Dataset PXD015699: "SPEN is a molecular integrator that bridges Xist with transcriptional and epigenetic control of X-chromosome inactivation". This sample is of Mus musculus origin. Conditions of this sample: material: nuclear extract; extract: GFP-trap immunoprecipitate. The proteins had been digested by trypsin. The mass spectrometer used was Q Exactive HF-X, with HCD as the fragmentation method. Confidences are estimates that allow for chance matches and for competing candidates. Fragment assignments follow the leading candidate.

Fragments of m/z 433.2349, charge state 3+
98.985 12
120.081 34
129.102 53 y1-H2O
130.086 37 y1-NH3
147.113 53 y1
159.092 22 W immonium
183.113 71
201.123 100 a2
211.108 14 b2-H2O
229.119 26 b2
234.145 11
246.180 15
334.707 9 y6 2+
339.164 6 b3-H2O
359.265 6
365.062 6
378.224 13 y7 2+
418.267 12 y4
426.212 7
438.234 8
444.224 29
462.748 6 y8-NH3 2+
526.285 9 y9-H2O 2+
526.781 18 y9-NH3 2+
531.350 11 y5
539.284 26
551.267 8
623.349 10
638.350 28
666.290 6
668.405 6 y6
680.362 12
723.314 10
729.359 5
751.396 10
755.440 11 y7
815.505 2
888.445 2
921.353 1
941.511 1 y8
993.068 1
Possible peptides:
1. EVQWSHLASLK	99%
Molecular formula: C59H92N16O17
Theoretical neutral mass: 1296.6826 Da
Precursor error: +0.2 ppm
Bond coverage: 7 of 10
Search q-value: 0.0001
Order taken from the database: E1-V2, A8-L10